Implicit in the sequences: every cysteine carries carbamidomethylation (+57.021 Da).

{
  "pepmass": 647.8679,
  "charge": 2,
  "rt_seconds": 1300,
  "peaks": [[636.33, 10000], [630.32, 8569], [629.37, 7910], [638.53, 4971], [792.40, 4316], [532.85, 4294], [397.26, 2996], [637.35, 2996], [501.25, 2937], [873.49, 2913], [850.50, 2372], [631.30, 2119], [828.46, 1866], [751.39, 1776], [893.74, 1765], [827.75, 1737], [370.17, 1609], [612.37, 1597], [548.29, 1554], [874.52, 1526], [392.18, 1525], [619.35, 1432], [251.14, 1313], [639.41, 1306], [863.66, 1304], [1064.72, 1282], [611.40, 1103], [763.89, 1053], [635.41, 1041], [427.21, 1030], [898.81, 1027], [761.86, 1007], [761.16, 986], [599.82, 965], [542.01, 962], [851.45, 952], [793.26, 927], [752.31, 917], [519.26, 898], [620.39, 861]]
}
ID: MVTIVDPHVKR
P(correct): 99%
Other possibilities: none close
Modified residues: none
Elemental formula: C57H99N17O15S
Backbone bonds with an ion: 4 of 10
From protein: Glucosidase II subunit alpha (CHLRE_03g190500v5, A0A2K3DYA8)
Location: 404-414
Organism: Chlamydomonas reinhardtii
Measured neutral mass: 1293.721 Da
Peak labels:
  636.33 y5
  751.39 y6
  850.50 y7
  1064.72 y9
  532.85 y9(2+)
  619.35 y5-17
  427.21 b4-18
  638.53 precursor-18(2+)
  637.35 y5 iso1
  752.31 y6 iso1
  851.45 y7 iso1

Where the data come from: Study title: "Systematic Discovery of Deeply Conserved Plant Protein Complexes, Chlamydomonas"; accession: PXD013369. The sample was taken from Chlamydomonas reinhardtii. Sample conditions: run type: fraction series; material: whole cells; fraction: 50. The peptides result from digestion with trypsin. MS/MS fragmentation: CID. Fragments were measured at unit resolution, so match them within 0.5 m/z.